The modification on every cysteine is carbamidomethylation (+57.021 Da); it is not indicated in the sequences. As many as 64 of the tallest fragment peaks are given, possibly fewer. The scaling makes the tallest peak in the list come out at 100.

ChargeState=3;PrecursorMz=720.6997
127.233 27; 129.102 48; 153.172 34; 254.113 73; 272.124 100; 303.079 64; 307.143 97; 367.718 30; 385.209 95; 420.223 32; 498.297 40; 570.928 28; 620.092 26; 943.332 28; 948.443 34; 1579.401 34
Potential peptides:
1) [Formyl]-VSGLLVKEGDSVDGQDLICK [40%]
Measured neutral mass: 2159.077 Da
Matched peaks: 129.102: y1-H2O | 254.113: b3-H2O | 272.124: b3 | 307.143: y2 | 385.209: b4 | 420.223: y3 | 498.297: b5 | 948.443: y8

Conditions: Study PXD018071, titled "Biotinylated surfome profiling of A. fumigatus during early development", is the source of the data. This one is from Aspergillus fumigatus CEA10. Recorded for this sample: strain: CEA10; extract: SDS buffer extract. Peptides were produced with trypsin as the protease. MS instrument: Q Exactive HF.